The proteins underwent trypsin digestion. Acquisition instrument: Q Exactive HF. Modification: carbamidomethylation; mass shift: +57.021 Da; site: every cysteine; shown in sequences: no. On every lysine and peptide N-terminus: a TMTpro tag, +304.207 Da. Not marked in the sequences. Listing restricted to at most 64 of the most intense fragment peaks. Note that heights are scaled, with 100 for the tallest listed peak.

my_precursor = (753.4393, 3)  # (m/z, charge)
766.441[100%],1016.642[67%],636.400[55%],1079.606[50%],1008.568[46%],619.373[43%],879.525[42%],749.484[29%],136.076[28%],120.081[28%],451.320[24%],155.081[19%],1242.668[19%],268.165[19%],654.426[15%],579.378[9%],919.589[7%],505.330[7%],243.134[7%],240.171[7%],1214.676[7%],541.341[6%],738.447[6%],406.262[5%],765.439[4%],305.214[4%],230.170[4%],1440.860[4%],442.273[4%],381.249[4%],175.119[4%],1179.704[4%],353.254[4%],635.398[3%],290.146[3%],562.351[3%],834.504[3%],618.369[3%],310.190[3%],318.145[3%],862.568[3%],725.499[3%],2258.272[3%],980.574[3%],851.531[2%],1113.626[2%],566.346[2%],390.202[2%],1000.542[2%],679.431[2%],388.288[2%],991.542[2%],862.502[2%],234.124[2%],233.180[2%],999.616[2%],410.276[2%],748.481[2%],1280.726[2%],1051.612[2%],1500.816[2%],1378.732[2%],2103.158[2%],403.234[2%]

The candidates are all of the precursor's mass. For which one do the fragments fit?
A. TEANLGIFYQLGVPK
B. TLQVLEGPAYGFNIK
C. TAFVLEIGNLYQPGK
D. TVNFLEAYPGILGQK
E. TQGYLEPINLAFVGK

Choice D, TVNFLEAYPGILGQK. b and y ions that find a matching peak: 3 for A, 2 for B, 2 for C, 16 for D and 3 for E.

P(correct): 0.99
Ion assignments: 120.081 immonium F, 136.076 immonium Y, 155.081 int. PG, 243.134 int. LE, 268.165 int. PGI, 305.214 intact tag, 310.190 y3-NH3^2, 318.145 int. YPG, 381.249 int. PGIL, 390.202 int. FLE, 406.262 b1, 451.320 y1, 505.330 b2, 562.351 y2-NH3, 579.378 y2, 619.373 b3, 636.400 y3, 738.447 a4, 749.484 y4, 766.441 b4, 851.531 a5, 862.502 b5-NH3, 862.568 y5, 879.525 b5, 919.589 y6, 980.574 a6, 991.542 b6-NH3, 999.616 y7-NH3, 1008.568 b6, 1016.642 y7, 1051.612 a7, 1079.606 b7, 1179.704 y8, 1214.676 a8, 1242.668 b8, 1378.732 b10-H2O